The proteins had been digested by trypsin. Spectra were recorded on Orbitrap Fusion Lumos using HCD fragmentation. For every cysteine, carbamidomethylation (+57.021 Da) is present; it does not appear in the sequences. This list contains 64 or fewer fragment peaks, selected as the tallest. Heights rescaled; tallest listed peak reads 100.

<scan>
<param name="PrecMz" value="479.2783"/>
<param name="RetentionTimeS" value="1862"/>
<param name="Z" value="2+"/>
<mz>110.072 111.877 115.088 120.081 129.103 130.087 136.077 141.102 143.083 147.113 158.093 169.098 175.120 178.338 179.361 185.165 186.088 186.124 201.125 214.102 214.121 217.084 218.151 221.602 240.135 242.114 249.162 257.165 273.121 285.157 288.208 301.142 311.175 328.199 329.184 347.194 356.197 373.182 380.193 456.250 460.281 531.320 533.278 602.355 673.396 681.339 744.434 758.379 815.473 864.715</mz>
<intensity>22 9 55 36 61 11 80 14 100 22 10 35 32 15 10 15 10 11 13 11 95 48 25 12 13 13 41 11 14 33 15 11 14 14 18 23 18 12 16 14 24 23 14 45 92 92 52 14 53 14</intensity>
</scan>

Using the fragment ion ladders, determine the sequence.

From precursor m/z 479.2783 and charge 2+, the neutral mass comes to 956.542 Da.

Beginning at water plus a proton (19.018), read the y ions from the C-terminus:
y1 147.113: +128.095 = K
y2 218.151: +71.038 = A
y(n) 602.355: +384.204 = residues left unassigned
y(n) 673.396: +71.041 = A
y(n) 744.434: +71.038 = A
y(n) 815.473: +71.039 = A
Interval from the last y ion to the full peptide (MH+): 142.08 = perhaps A + A

b series, N-terminal residue first, counted from a proton (1.007):
b2 143.083: +142.076 = perhaps A + A
b3 214.121: +71.038 = A
b4 285.157: +71.036 = A
b5 356.197: +71.040 = A

What the steps support is <gap 142.076>AAA<gap 384.204>AK; they leave the rest open.

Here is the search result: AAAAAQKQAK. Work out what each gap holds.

- AA: calculated 142.074, observed 142.076
- QKQ: calculated 384.212, observed 384.204
Its calculated mass is 956.540 Da, and the precursor gives 956.542.

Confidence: 90%
Assigned peaks:
115.09  a2
129.10  y1-H2O
130.09  y1-NH3
143.08  b2
147.11  y1
186.12  a3
201.13  y2-NH3
214.12  b3
218.15  y2
285.16  b4
328.20  y3-H2O
329.18  y3-NH3
356.20  b5
602.36  y5
673.40  y6
744.43  y7
815.47  y8